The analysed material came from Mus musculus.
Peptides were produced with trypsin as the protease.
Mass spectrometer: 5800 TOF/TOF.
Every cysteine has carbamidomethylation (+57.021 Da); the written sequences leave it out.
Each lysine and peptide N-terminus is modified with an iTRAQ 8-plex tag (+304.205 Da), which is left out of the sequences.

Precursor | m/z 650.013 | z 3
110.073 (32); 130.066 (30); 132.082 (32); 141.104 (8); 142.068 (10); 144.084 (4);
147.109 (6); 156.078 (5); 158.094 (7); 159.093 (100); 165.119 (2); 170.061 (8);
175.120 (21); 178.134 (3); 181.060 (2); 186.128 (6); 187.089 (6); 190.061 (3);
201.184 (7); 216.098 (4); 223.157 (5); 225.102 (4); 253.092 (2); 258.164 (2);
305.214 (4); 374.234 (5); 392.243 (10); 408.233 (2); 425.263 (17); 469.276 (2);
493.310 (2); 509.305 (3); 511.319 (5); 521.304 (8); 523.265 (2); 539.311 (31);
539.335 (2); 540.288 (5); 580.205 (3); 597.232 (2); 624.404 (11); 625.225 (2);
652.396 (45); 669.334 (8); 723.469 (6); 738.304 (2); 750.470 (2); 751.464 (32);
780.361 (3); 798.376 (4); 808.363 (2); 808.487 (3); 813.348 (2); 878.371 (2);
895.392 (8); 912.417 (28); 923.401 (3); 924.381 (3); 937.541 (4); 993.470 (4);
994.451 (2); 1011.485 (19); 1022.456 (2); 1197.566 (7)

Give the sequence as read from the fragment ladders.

Charge 3+ and m/z 650.013 put the neutral mass of the precursor at 1947.017 Da.

From the C-terminus, the y series, with water plus one proton (19.018) as its origin:
y1 175.120: +156.102 = R
y3 425.263: +250.143 = possibly H + L/I
y4 540.288: +115.025 = D
y5 669.334: +129.046 = E
y6 798.376: +129.042 = E
y7 912.417: +114.041 = N
y8 1011.485: +99.068 = V
y9 1197.566: +186.081 = W
Between the last y ion and the whole peptide (MH+): 750.46 = unidentified residues

b series, N-terminal residue first, counted from a proton (1.007):
b1 392.243: +391.236 = S with the terminal +304.21
b2 539.311: +147.068 = F
b3 652.396: +113.085 = L/I
b4 751.464: +99.068 = V
b5 937.541: +186.077 = W

Result: SFLVWVNEED(250.143 Da)R, incomplete where a mass is shown. Read L as L or I.

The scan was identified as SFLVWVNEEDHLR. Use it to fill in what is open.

HL weighs 250.143, for the gap of 250.143.
Calculated mass 1947.016 Da; observed 1947.017 Da.

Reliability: 99%
Explained peaks:
ion	m/z
imm(H)	110.073
y1-NH3	158.094
imm(W)	159.093
y1	175.120
int(DH)	253.092
tag ion	305.214
b1	392.243
y3-NH3	408.233
y3	425.263
a2	511.319
b2-H2O	521.304
y4-NH3	523.265
b2	539.311
y4	540.288
a3	624.404
b3	652.396
y5	669.334
a4	723.469
b4	751.464
y6-H2O	780.361
y6	798.376
y7-NH3	895.392
y7	912.417
b5	937.541
y8-H2O	993.470
y8-NH3	994.451
y8	1011.485
y9	1197.566